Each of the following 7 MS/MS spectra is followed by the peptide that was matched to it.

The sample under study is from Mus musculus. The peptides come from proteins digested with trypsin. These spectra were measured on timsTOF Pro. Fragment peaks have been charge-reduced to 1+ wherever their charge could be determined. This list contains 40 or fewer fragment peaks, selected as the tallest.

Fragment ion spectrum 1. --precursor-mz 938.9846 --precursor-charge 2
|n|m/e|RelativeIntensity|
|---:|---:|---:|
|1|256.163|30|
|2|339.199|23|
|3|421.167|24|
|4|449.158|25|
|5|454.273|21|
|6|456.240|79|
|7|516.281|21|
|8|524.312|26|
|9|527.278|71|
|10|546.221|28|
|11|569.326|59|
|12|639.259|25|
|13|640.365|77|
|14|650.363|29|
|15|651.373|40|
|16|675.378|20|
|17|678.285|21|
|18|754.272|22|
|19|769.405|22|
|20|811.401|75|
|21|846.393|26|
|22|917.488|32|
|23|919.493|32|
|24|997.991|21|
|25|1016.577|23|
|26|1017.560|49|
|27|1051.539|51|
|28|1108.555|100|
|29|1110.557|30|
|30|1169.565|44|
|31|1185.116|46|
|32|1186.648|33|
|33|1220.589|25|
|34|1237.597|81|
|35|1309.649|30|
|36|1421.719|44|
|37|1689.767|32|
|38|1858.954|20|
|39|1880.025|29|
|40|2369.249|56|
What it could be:
#1 EAALALAEGLQC[Carbamidomethyl]GSALFR: 90%
Order taken from the database: E1-A5, L10-C12, G13-R18
Peak identities: 256.163 = int AAL | 456.240 = b_5+ | 569.326 = b_6+ | 640.365 = b_7+ | 650.363 = y_6+ | 769.405 = b_8+ | 1051.539 = y_9+ | 1108.555 = y_10+ | 1220.589 = y_11-NH3+ | 1237.597 = y_11+ | 1421.719 = y_13+

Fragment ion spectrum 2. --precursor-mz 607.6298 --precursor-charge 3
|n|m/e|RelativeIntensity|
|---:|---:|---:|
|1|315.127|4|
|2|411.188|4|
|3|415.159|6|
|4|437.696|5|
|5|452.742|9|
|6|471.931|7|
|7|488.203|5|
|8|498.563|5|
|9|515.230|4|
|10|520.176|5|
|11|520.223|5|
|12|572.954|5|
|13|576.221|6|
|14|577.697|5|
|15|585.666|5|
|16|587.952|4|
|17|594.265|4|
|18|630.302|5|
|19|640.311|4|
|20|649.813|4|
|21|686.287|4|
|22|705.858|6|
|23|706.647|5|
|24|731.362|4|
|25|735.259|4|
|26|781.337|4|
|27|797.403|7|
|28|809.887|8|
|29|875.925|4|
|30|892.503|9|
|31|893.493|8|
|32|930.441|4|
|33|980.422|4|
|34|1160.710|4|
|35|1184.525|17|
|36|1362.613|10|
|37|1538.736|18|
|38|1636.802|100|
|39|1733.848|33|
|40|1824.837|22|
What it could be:
#1 SPPELIGVHC[Carbamidomethyl]THGFNR: 90%
Protein: mRNA-capping enzyme (Rngtt, O55236)
Location: 117-132
Order taken from the database: P3-E4, G7-C10, H12-R16
Peak identities: 411.188 = b_4+ | 630.302 = y_5+ | 640.311 = y_11-H2O++ | 705.858 = y_12++ | 731.362 = y_6+ | 809.887 = y_14-H2O++ | 1184.525 = y_10+ | 1636.802 = y_14+ | 1733.848 = y_15+

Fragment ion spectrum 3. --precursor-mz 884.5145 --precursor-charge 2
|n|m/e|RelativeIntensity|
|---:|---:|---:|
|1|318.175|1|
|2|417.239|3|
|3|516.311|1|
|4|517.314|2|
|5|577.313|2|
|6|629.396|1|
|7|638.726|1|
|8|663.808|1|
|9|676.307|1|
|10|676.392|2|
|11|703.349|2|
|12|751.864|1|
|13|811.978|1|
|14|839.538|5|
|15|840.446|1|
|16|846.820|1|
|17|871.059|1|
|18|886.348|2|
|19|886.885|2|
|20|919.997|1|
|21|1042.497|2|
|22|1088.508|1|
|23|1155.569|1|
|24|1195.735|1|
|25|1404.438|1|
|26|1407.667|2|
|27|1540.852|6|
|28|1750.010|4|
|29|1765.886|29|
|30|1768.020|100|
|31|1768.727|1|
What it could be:
#1 VKSEEDKIPLLVVGNK: 90%
Protein: Ras-related protein Ral-B (Ralb, Q9JIW9)
Location: 114-129
Order taken from the database: V1-K2, S3-E5, D6-I8, P9-L10, G14-K16
Peak identities: 318.175 = y_3+ | 417.239 = y_4+ | 516.311 = y_5+ | 629.396 = y_6+ | 676.392 = b_12++ | 839.538 = y_8+ | 1195.735 = y_11+ | 1540.852 = y_14+ | 1768.020 = precursor+

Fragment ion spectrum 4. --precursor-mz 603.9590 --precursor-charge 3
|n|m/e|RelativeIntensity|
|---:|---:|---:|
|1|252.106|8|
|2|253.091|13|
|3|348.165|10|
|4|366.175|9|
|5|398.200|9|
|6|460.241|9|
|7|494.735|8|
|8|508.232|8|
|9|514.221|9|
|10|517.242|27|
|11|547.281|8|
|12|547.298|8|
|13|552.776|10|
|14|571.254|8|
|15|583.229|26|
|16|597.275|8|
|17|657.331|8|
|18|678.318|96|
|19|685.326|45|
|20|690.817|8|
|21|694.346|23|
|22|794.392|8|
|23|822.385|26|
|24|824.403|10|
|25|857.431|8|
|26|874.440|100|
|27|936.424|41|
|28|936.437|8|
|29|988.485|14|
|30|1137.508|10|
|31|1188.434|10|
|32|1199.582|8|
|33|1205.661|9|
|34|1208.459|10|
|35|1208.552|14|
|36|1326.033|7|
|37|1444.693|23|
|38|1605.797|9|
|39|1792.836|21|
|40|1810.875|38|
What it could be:
#1 DHLYGVHNPVMTSPSR: 99%
Protein: Prominin-1 (Prom1, O54990)
Location: 851-866
Order taken from the database: D1-H2, Y4-V6, T12-R16
Peak identities: 252.106 = int HN | 253.091 = b_2+ | 348.165 = b_3-H2O+ | 366.175 = b_3+ | 517.242 = b_9++ | 547.281 = y_5+ | 657.331 = a_6+ | 678.318 = y_6+ | 685.326 = b_6+ | 794.392 = a_7+ | 822.385 = b_7+ | 874.440 = y_8+ | 936.424 = b_8+ | 988.485 = y_9+ | 1444.693 = y_13+

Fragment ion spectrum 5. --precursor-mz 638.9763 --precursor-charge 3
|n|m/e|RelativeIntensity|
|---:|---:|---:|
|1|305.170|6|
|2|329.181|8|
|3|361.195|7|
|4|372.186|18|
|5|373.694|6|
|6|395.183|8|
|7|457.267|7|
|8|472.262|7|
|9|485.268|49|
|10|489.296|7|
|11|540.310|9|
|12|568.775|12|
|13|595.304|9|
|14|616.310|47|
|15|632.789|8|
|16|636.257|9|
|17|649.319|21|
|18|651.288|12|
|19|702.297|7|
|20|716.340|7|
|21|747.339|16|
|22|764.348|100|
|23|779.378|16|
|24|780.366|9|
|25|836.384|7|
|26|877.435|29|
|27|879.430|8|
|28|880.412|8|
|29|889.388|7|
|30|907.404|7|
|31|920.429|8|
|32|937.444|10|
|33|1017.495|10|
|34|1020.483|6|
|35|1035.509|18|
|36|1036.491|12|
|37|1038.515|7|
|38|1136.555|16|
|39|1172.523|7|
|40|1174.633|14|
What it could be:
#1 KGADIMYTGTLDC[Carbamidomethyl]WRK: 99%
Protein: ADP/ATP translocase 1 (Slc25a4, P48962)
Location: 245-260
Order taken from the database: K1-D4, W14-K16
Peak identities: 372.186 = b_4+ | 472.262 = y_3-NH3+ | 485.268 = b_5+ | 489.296 = y_3+ | 568.775 = y_9++ | 616.310 = b_6+ | 649.319 = y_4+ | 764.348 = y_5+ | 779.378 = b_7+ | 877.435 = y_6+ | 880.412 = b_8+ | 920.429 = b_9-NH3+ | 937.444 = b_9+ | 1017.495 = y_8-H2O+ | 1020.483 = b_10-H2O+ | 1035.509 = y_8+ | 1136.555 = y_9+

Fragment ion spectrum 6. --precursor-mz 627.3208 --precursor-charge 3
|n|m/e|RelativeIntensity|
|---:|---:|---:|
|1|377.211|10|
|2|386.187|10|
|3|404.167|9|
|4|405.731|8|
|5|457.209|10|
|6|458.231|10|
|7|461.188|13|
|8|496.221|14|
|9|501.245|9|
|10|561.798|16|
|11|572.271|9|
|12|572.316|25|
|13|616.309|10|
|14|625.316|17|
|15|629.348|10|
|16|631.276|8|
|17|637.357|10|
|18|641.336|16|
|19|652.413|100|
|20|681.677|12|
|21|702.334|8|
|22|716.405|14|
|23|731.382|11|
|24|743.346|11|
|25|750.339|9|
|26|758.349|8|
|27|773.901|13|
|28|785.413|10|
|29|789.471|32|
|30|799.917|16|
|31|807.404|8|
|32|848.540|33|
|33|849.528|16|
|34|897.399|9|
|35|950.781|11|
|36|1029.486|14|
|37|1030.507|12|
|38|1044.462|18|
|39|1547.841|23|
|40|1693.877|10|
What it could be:
#1 GEFDGTVTFHHPVLPAR: 90%
Protein: Regulator of MON1-CCZ1 complex (Rmc1, Q8VC42)
Location: 294-310
Order taken from the database: G1-E2, G5-T6, V7-H10, P12-R17
Peak identities: 637.357 = y_11++ | 652.413 = y_6+ | 716.405 = y_13++ | 773.901 = y_14++ | 789.471 = y_7+ | 1693.877 = y_15+

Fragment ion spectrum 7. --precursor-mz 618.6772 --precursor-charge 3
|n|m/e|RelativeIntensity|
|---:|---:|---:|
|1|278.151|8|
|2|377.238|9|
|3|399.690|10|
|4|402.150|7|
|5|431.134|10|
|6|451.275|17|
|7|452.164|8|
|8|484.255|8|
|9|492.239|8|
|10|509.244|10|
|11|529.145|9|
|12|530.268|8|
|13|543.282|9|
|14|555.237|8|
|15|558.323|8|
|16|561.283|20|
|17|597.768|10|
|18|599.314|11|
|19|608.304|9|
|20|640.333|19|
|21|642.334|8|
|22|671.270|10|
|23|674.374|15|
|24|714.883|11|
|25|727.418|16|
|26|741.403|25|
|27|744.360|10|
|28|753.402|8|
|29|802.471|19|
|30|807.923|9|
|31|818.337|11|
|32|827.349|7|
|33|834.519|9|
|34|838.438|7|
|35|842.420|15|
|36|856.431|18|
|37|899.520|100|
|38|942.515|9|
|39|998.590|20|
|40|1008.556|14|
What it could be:
#1 IKGEVDVDVPKLEGDLK: 90%
Protein: AHNAK nucleoprotein (Ahnak, E9Q616)
Location: 2384-2400
Order taken from the database: I1-D6, E13-K17
Peak identities: 543.282 = y_5-H2O+ | 561.283 = y_5+ | 642.334 = b_6+ | 674.374 = y_6+ | 741.403 = b_7+ | 802.471 = y_7+ | 838.438 = b_8-H2O+ | 856.431 = b_8+ | 899.520 = y_8+ | 998.590 = y_9+